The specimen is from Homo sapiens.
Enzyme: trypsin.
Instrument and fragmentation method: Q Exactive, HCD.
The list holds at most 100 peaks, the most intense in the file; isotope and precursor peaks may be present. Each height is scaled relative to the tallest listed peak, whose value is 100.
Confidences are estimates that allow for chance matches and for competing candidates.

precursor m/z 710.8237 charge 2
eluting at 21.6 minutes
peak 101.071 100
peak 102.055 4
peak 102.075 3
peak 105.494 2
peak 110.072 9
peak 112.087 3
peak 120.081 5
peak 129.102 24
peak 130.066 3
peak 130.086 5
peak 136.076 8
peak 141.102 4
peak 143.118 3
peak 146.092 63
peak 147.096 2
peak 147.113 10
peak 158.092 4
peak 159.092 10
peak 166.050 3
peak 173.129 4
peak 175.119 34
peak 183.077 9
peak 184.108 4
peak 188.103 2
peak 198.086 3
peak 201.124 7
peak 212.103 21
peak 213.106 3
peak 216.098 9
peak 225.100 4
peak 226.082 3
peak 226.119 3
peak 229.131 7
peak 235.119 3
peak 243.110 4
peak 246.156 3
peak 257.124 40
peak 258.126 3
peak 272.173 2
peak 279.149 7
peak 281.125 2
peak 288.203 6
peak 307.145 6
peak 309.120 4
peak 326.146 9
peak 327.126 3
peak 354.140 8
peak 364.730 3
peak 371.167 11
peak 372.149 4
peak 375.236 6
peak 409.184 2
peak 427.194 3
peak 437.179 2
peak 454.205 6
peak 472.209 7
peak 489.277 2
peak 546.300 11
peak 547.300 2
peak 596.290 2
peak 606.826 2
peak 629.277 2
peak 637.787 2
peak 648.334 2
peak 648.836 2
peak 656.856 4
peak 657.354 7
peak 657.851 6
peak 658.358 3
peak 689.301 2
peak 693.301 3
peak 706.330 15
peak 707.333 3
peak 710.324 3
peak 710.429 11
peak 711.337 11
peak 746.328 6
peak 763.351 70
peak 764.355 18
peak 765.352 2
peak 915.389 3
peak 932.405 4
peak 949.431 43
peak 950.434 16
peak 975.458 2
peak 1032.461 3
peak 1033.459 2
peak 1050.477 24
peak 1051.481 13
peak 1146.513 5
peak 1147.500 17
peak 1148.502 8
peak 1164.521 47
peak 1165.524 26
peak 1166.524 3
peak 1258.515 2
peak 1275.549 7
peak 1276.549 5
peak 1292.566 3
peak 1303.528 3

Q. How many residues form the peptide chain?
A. Residues: 12.

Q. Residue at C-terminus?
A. Arginine (R).

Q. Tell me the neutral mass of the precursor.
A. 1419.633 Da, from (m/z − 1.00728) × 2.

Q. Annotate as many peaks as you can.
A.
- y1 +R, 175.119
- y2 +L, 288.203
- y3 +S, 375.236
- y4 +N, 489.277
- y5 +G, 546.300
- y6 +C(cam), 706.330
- y7 +G, 763.351
- y8 +W, 949.431
- y9 +T, 1050.477
- y10 +N, 1164.521
- b2 +(cam)-AQ, 257.124
- b3 +N, 371.167
- y1-NH3, 158.092
- y6-NH3, 689.301
- y7-NH3, 746.328
- y8-NH3, 932.405
- y9-H2O, 1032.461
- y10-H2O, 1146.513
- y10-NH3, 1147.500
- y11-NH3, 1275.549
- y11-H2O^2+, 637.787
- b3-NH3, 354.140
- b4-H2O, 454.205
- a1, 101.071
- a2, 229.131
- int(SL-CO), 173.129
- int(NT-CO), 188.103
- int(NT-H2O), 198.086
- int(SL), 201.124
- int(NT), 216.098
- int(QN), 243.110
- immonium R-NH3, 112.087
- immonium W, 159.092
- a1 isotope, 102.075
- b2 isotope, 258.126
- y5 isotope, 547.300
- y6 isotope, 707.333
- y7 isotope, 764.355
- y7 2nd isotope, 765.352
- y8 isotope, 950.434
- y9-H2O isotope, 1033.459
- y9 isotope, 1051.481
- y10-NH3 isotope, 1148.502
- y10 isotope, 1165.524
- y10 2nd isotope, 1166.524
- y11-NH3 isotope, 1276.549

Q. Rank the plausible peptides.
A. (cam)-AQNTWGC(cam)GNSLR
Conf.: probable, 85%

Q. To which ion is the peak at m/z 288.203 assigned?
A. At m/z 288.203 the ion is y2, which denotes the last 2 residues (LR), charge 1+.

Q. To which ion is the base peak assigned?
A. What appears at m/z 101.071 is a1, namely the first residue (A), charge 1+, minus CO.

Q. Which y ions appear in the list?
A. y1, y2, y3, y4, y5, y6, y7, y8, y9 and y10.